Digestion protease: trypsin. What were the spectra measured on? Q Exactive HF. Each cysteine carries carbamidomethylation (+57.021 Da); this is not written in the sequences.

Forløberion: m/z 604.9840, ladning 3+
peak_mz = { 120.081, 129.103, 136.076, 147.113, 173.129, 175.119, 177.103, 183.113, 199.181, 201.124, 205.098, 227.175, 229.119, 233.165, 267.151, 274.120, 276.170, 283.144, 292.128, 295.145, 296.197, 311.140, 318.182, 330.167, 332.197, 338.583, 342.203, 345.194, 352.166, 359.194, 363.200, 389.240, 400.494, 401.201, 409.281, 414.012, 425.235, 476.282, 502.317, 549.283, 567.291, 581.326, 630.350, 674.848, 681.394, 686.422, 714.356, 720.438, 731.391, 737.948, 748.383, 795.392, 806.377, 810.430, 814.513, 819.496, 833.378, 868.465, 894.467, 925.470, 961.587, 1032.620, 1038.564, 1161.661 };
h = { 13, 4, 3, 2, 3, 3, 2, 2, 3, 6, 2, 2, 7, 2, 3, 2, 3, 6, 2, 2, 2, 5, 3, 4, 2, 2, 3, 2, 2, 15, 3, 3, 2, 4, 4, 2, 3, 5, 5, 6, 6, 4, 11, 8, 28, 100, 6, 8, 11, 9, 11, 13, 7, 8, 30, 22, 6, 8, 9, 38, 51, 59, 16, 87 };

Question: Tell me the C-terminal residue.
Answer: Lysine (K).

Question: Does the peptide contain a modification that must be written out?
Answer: Modifications to report: none.

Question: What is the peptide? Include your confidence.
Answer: LGFFYFLGHTGTLPDK
Reliability: high

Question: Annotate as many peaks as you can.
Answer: [(147.113, "y1"), (359.194, "y3"), (630.350, "y6"), (731.391, "y7"), (868.465, "y8"), (925.470, "y9"), (1038.564, "y10"), (674.848, "y12^2"), (748.383, "y13^2"), (567.291, "y15^3"), (318.182, "b3"), (129.103, "y1-H2O"), (714.356, "y7-NH3"), (352.166, "int GFF"), (120.081, "imm(F)"), (136.076, "imm(Y)")]